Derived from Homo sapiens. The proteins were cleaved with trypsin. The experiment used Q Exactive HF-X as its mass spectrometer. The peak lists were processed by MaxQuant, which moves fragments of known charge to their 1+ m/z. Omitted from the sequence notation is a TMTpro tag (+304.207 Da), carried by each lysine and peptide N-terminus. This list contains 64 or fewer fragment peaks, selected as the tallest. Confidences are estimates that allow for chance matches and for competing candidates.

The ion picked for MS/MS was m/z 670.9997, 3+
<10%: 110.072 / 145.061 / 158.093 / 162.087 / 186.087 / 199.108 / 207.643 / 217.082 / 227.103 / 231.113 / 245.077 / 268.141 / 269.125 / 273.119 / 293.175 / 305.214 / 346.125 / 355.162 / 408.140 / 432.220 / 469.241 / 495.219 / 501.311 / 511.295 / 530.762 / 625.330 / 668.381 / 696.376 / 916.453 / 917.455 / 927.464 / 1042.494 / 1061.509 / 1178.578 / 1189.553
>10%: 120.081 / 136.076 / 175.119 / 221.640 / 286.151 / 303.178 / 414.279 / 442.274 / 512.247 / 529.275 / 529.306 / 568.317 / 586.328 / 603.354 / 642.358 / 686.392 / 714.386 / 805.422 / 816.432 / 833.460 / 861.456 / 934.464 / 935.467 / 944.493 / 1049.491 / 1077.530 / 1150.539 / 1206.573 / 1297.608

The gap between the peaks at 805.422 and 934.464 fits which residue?
Delta = 129.042; match: glutamate (E) (residue mass 129.043).

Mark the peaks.
110.072 imm(H), 120.081 imm(F), 136.076 imm(Y), 145.061 internal SG, 158.093 y1-NH3, 175.119 y1, 186.087 internal GQ, 199.108 internal PE-CO, 217.082 internal TD, 221.640 b1++, 227.103 internal PE, 245.077 internal DE, 273.119 internal SGQ, 286.151 y2-NH3, 303.178 y2, 305.214 tag ion, 346.125 internal TDE, 355.162 internal PEQ, 408.140 internal DEY, 414.279 a1, 432.220 y3, 442.274 b1, 501.311 a2, 511.295 b2-H2O, 512.247 y4-NH3, 529.275 y4, 529.306 b2, 568.317 b3-H2O, 586.328 b3, 625.330 y5-NH3, 642.358 y5, 686.392 a4, 696.376 b4-H2O, 714.386 b4, 805.422 y6, 833.460 a5, 861.456 b5, 916.453 y7-H2O, 934.464 y7, 944.493 b6-H2O, 1049.491 y8, 1077.530 b7, 1150.539 y9, 1178.578 a8, 1189.553 b8-NH3, 1206.573 b8, 1297.608 y10

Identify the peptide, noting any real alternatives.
{"HSGQFTDEYLPEQR": "99%"}